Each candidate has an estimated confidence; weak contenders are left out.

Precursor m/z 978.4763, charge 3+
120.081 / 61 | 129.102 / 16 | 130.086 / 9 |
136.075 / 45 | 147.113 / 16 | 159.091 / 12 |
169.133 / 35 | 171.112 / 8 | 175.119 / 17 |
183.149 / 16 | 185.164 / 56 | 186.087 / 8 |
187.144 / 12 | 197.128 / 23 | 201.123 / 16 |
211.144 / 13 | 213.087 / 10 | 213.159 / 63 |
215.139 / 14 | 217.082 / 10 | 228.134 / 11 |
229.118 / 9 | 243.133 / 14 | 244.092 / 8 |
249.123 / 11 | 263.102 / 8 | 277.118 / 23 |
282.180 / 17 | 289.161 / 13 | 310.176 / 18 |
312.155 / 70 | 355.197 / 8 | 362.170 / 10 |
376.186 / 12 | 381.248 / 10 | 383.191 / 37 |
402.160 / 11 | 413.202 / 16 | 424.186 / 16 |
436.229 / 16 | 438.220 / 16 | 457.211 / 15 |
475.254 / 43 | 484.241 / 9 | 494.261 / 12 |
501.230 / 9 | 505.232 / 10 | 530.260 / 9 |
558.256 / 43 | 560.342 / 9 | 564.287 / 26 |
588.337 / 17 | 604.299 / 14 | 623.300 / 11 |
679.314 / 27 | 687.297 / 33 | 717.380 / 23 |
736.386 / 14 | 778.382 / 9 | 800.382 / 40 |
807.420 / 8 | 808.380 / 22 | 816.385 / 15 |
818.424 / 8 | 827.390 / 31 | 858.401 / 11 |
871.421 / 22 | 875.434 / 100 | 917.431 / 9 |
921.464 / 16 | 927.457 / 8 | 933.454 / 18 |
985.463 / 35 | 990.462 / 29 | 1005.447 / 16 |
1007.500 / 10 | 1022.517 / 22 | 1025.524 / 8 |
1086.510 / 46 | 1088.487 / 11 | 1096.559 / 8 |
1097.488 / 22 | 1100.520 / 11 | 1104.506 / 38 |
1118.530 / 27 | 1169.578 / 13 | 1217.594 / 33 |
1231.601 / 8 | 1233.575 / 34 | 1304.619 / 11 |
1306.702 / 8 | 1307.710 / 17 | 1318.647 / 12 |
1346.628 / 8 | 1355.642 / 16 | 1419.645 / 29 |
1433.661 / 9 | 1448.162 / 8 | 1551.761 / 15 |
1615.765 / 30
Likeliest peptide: IVFDIETDGQVTPVDAFTNALETM[+15.9949]YK
ID confidence: firm
Alternative assignments: n/a
Elemental formula: C131H201N29O45S; Intensity explained: 67%; Neutral mass: 2932.407 Da
Peak labels:
immonium F	120.081
y1-H2O	129.102
y1-NH3	130.086
immonium Y	136.075
y1	147.113
int PV-CO	169.133
a2	185.164
int GQ	186.087
int PV	197.128
int VT	201.123
b2	213.159
int IE-CO	215.139
int TD	217.082
int QV	228.134
int DI	229.118
int IE	243.133
int FT	249.123
int FD	263.102
y2	310.176
int PVD	312.155
int VFD	362.170
int FDI	376.186
int PVDA	383.191
int TDGQ	402.160
int TPVD	413.202
y3	457.211
b4	475.254
y4-CH4SO	494.261
int PVDAF	530.260
y4	558.256
a5	560.342
b5	588.337
y5-CH4SO	623.300
y5	687.297
b6	717.380
y6-CH4SO	736.386
y6	800.382
y7-CH4SO	807.420
y14²⁺	808.380
b7	818.424
y7	871.421
y8-CH4SO	921.464
b8	933.454
y8	985.463
b9	990.462
y9-CH4SO	1022.517
y9	1086.510
b10-H2O	1100.520
b10	1118.530
y10-CH4SO	1169.578
b11	1217.594
y10	1233.575
y11	1304.619
b12	1318.647
y12-CH4SO	1355.642
y12	1419.645
y14-CH4SO	1551.761
y14	1615.765

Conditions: Sample details: organism: microbial mat metagenome (Epsilon- and Gammaproteobacteria); material: filamentous microbial biofilm; setting: shallow-water marine gas vent, about 3 m depth; extract: total protein, Laemmli buffer and urea, in-gel trypsin digest; method: label-free nanoLC-MS/MS, C18, Q Exactive HF, data-dependent acquisition. Protease used: trypsin.